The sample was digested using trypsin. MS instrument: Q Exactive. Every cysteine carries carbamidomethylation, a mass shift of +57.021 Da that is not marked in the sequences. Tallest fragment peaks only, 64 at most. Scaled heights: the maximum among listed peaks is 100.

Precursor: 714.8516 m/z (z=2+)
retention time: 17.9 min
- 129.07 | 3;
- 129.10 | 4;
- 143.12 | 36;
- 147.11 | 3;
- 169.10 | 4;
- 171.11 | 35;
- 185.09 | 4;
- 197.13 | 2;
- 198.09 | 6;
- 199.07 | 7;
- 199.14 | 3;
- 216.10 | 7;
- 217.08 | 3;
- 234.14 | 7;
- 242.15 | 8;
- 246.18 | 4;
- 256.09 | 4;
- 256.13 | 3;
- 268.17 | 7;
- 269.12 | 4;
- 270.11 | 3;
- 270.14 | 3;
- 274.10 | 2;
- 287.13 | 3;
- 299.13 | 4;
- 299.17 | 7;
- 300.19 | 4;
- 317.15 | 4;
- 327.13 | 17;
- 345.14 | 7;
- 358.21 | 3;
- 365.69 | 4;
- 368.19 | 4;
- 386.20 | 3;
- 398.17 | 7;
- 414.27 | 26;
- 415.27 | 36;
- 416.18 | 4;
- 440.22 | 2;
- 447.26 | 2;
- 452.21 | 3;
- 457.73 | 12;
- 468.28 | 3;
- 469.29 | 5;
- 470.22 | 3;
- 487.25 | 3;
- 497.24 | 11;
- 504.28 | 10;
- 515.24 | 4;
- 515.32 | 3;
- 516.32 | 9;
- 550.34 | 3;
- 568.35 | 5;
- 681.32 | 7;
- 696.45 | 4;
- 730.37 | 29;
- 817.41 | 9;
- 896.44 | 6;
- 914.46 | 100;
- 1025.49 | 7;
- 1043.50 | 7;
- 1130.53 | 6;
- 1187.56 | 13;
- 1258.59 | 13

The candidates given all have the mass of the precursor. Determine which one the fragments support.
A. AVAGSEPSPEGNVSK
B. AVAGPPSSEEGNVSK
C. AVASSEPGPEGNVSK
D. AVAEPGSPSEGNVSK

Choose A, AVAGSEPSPEGNVSK. Looking at matched b and y ions, we get 18 for A, 10 for B, 10 for C and 9 for D.

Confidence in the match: almost certain
Peaks accounted for: y9 at 914.46; a2 at 143.12; b2 at 171.11; y7 at 730.37; y13 at 1258.59; y12 at 1187.56; y9++ at 457.73; b6-H2O at 497.24; y5 at 504.28; y8 at 817.41; b3 at 242.15; y2 at 234.14; internal AGS at 216.10; internal AGSE at 345.14; internal PEGN at 398.17; y10 at 1043.50; y10-H2O at 1025.49; b4 at 299.17; internal SE-H2O at 199.07; b8-H2O at 681.32; y11 at 1130.53; y9-H2O at 896.44; internal AGS-H2O at 198.09; internal PS at 185.09; internal GSE-H2O at 256.09; b6 at 515.24; y1-H2O at 129.10; y7++ at 365.69; b5-H2O at 368.19; y1 at 147.11; b5 at 386.20; internal SE at 217.08; y5-NH3 at 487.25; a5 at 358.21; internal AG at 129.07; y4 at 447.26; internal GSE at 274.10